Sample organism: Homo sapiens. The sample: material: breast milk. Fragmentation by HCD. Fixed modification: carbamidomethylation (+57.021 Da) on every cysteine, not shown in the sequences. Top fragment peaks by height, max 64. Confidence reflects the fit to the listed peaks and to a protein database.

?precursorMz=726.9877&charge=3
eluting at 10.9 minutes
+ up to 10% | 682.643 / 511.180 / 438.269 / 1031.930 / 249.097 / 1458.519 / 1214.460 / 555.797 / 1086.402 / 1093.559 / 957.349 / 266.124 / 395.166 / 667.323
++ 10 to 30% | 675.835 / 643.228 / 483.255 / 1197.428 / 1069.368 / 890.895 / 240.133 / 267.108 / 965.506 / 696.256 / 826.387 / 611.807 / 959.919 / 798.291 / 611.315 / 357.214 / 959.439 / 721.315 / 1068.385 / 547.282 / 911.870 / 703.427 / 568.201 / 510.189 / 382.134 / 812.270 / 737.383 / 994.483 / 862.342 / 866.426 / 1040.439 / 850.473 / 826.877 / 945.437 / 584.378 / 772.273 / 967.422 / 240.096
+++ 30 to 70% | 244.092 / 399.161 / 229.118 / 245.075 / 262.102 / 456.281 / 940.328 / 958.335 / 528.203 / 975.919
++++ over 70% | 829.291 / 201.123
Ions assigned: 262.102: y(2) +QD, 399.161: y(3) +H, 528.203: y(4) +E, 643.228: y(5) +D, 772.273: y(6) +E, 829.291: y(7) +G, 958.335: y(8) +Q(deam), 1086.402: y(9) +Q, 1214.460: y(10) +Q, 1458.519: y(12) +ED, 798.291: y(13)^2 +H, 862.342: y(14)^2 +K, 911.870: y(15)^2 +V, 975.919: y(16)^2 +K, 1040.439: y(17)^2 +E, 229.118: b(2) +VE, 357.214: b(3) +K, 456.281: b(4) +V, 584.378: b(5) +K, 850.473: b(7) +HE, 965.506: b(8) +D, 483.255: b(8)^2, 1093.559: b(9) +Q, 547.282: b(9)^2, 611.315: b(10)^2 +Q, 675.835: b(11)^2 +Q(deam), 826.387: b(14)^2 +GED, 890.895: b(15)^2 +E, 959.439: b(16)^2 +H, 244.092: y(2)-18, 245.075: y(2)-17, 382.134: y(3)-17, 510.189: y(4)-18, 511.180: y(4)-17, 812.270: y(7)-17, 940.328: y(8)-18, 1068.385: y(9)-18, 1069.368: y(9)-17, 1197.428: y(10)-17, 967.422: y(16)-17^2, 1031.930: y(17)-17^2, 438.269: b(4)-18, 703.427: b(6)-18, 667.323: b(11)-17^2, 201.123: a(2), 721.315: precursor-17^3, 249.097: HE-18 internal, 266.124: HQ internal, 267.108: HE internal, 395.166: EHQ internal
Top hit: VEKVKHEDQQQ(deam)GEDEHQD, probability 90% / VEKVKHEDQQ(deam)QGEDEHQD, probability 5%
Modifications: deamidation on Q11
Mass error: -2.2 ppm
Matched intensity: 86%
Bonds covered: 16 of 17
Taxon: Homo sapiens
Precursor neutral mass: 2177.941 Da